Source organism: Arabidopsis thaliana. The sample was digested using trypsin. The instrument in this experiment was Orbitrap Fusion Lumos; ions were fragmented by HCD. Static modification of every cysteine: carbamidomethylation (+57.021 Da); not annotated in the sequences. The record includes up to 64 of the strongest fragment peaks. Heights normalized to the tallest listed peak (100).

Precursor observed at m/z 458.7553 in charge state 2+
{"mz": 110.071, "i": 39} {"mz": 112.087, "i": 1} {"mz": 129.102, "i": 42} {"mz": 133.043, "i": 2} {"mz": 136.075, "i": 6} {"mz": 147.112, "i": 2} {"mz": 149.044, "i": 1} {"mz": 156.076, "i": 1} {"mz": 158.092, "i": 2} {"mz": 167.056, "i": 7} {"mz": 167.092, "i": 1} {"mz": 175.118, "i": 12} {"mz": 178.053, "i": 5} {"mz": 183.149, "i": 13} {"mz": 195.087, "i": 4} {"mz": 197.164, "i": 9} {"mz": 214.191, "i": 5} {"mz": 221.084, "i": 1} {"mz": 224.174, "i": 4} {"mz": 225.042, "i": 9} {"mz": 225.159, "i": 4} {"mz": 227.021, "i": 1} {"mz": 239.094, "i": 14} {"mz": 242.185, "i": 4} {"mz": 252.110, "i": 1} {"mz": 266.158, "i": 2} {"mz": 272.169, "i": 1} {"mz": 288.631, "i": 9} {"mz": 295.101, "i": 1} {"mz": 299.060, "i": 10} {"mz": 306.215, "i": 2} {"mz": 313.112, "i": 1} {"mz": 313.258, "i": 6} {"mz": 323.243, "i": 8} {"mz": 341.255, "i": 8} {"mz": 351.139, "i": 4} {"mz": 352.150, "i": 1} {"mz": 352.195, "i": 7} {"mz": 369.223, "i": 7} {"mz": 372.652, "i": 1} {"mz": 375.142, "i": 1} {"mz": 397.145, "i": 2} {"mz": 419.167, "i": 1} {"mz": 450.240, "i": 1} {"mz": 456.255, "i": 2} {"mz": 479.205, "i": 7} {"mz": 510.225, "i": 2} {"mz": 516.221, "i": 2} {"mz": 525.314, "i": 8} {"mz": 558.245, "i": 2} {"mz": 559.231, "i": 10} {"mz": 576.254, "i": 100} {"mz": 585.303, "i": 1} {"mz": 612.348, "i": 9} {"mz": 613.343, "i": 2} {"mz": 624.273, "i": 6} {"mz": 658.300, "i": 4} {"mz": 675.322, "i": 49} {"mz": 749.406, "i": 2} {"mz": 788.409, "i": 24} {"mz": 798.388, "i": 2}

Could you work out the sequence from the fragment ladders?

The neutral mass of the precursor (m/z 458.7553, 2+) is 915.496 Da.

The y-ion series, read from the C-terminus, with a start of 19.018 (water plus a proton):
y1 175.118: +156.100 = R
y(n) 479.205: +304.087 = an unread stretch
y(n) 576.254: +97.049 = P
y(n) 675.322: +99.068 = V
y(n) 788.409: +113.087 = L/I
From the last y ion up to MH+: 128.09 = K

Here is the b series, read from the N-terminus and starting from a proton (1.007):
b2 242.185: +241.178 = a gap consistent with K + L/I
b3 341.255: +99.070 = V

Reading, N- to C-terminus: KLVP[gap 304.087]R (unresolved stretches are given as masses). Mass does not tell L from I, so L stands for either.

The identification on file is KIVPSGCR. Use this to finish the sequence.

SGC(+57.02) weighs 304.084, for the gap of 304.087.
Whole peptide: calculated 915.496 Da, measured 915.496.

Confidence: 0.99
Annotation:
* 175.118 = y1
* 479.205 = y4
* 576.254 = y5
* 288.631 = y5²⁺
* 675.322 = y6
* 788.409 = y7
* 242.185 = b2
* 341.255 = b3
* 158.092 = y1-NH3
* 375.142 = y3-NH3
* 558.245 = y5-H2O
* 559.231 = y5-NH3
* 658.300 = y6-NH3
* 224.174 = b2-H2O
* 225.159 = b2-NH3
* 323.243 = b3-H2O
* 214.191 = a2
* 313.258 = a3
* 450.240 = parent-NH3²⁺
* 112.087 = Imm-R-NH3
* 133.043 = Imm-C(cam)